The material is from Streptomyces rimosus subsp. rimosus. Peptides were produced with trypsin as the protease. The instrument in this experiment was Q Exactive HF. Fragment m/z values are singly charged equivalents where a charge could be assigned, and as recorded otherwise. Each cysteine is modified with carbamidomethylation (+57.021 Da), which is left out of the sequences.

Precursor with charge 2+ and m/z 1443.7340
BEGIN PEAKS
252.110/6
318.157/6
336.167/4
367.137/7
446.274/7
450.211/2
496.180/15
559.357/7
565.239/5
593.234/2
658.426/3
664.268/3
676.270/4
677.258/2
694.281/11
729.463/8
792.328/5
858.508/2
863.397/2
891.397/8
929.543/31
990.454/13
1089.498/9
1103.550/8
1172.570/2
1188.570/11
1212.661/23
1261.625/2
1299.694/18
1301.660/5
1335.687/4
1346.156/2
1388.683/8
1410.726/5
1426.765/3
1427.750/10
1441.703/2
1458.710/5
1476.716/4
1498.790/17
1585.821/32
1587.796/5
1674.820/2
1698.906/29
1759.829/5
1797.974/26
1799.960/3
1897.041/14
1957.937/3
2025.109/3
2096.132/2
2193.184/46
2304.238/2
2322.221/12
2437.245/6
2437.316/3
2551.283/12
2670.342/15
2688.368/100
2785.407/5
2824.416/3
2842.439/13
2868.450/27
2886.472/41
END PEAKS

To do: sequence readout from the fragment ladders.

The precursor sits at m/z 1443.7340 with charge 2+, so the neutral mass is 2885.453 Da.

y ions in order from the C-terminus, measured from water plus a proton (19.018):
y ion 446.274: +427.256 = a stretch that the mass alone does not identify
y ion 559.357: +113.083 = L/I
y ion 658.426: +99.069 = V
y ion 729.463: +71.037 = A
y ion 858.508: +129.045 = E
y ion 929.543: +71.035 = A
y ion 1212.661: +283.118 = a mass that would fit P + W
y ion 1299.694: +87.033 = S
y ion 1427.750: +128.056 = Q
y ion 1498.790: +71.040 = A
y ion 1585.821: +87.031 = S
y ion 1698.906: +113.085 = L/I
y ion 1797.974: +99.068 = V
y ion 1897.041: +99.067 = V
y ion 2025.109: +128.068 = Q
y ion 2096.132: +71.023 = A
y ion 2193.184: +97.052 = P
y ion 2322.221: +129.037 = E
y ion 2437.245: +115.024 = D
y ion 2551.283: +114.038 = N
y ion 2785.407: +234.124 = a mass that would fit H + P
From the final y ion to the whole peptide (MH+): 101.05 = T

b series (read from the N-terminus; start 1.007, a proton):
b ion 336.167: +335.160 = a stretch that the mass alone does not identify
b ion 450.211: +114.044 = N
b ion 565.239: +115.028 = D
b ion 694.281: +129.042 = E
b ion 1089.498: +395.217 = a stretch that the mass alone does not identify
b ion 1188.570: +99.072 = V
b ion 1301.660: +113.090 = L/I
b ion 1388.683: +87.023 = S
b ion 1674.820: +286.137 = a stretch that the mass alone does not identify
b ion 1957.937: +283.117 = a mass that would fit P + W

The steps fix T[gap 234.124]NDEPAQVVLSAQS[gap 283.117]AEAVL[gap 427.256], where a mass stands for residues that they leave open. Mass does not tell L from I, so L stands for either.

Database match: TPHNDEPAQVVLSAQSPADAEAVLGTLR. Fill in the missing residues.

234.124 = PH (calculated 234.112)
283.117 = PAD (calculated 283.117)
427.256 = GTLR (calculated 427.254)
Total: 2885.452 Da calculated, 2885.453 Da from the precursor.

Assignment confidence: near certain
Ion assignments:
int HN	252.11
b3-H2O	318.16
b3	336.17
int HND	367.14
y4	446.27
b4	450.21
int HNDE	496.18
y5	559.36
b5	565.24
int PHNDE	593.23
y6	658.43
b6-H2O	676.27
b6-NH3	677.26
b6	694.28
y7	729.46
y8	858.51
y9	929.54
b10	1089.50
b11	1188.57
y12	1212.66
y13	1299.69
b12	1301.66
y26-H2O^2+	1335.69
b13	1388.68
y14-NH3	1410.73
y14	1427.75
b14-H2O	1441.70
y15	1498.79
y16	1585.82
b16	1674.82
y17	1698.91
y18	1797.97
y19	1897.04
b19	1957.94
y20	2025.11
y21	2096.13
y22	2193.18
y23-H2O	2304.24
y23	2322.22
y24	2437.25
y25	2551.28
y26-H2O	2670.34
y26	2688.37
y27	2785.41
prec	2886.47